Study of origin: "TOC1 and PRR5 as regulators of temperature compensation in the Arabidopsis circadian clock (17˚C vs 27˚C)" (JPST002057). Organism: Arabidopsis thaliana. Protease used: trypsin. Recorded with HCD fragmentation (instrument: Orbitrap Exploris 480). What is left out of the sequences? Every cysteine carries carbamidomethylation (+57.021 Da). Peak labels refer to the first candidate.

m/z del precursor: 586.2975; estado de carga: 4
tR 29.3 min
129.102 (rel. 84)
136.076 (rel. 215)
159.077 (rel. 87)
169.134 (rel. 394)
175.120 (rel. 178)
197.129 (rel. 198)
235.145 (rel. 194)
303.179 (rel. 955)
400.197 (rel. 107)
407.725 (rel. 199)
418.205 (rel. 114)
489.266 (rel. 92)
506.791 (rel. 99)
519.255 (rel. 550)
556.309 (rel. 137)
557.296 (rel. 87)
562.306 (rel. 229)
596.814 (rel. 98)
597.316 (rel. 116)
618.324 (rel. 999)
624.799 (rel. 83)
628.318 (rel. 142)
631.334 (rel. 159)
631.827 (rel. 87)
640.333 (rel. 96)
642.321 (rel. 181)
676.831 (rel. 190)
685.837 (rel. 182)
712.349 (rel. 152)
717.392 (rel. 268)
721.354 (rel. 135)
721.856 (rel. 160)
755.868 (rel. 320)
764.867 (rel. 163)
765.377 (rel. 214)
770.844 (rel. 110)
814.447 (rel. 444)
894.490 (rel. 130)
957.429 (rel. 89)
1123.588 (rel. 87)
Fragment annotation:
y1 +R	175.120
y2 +Q	303.179
y3 +D	418.205
y4 +T	519.255
y5 +V	618.324
y6 +V	717.392
y7 +P	814.447
y7^2	407.725
b3 +YVH	400.197
b4 +R	556.309
b7 +PLQ	894.490
b9 +TQ	1123.588
b9^2	562.306
b10^2 +C	642.321
b11^2 +S	685.837
b12^2 +A	721.354
b13^2 +S	764.867
b8-H2O^2	489.266
b11-H2O^2	676.831
b12-H2O^2	712.349
b13-H2O^2	755.868
a2	235.145
int(SA)	159.077
int(PV-CO)	169.134
int(PV)	197.129
int(PVVTDQ)	640.333
imm. Y	136.076
b12^2 13C	721.856
Match: YVHRPLQTQCSASPVVTDQR
Certainty: almost certain
Modifications: only the fixed ones; Elemental formula: C99H160N32O32S; Mass error: +0.5 ppm; Share of listed intensity explained: 84%; Order not fixed by the main ion series: Y1-H3, P5-Q7, T8-Q9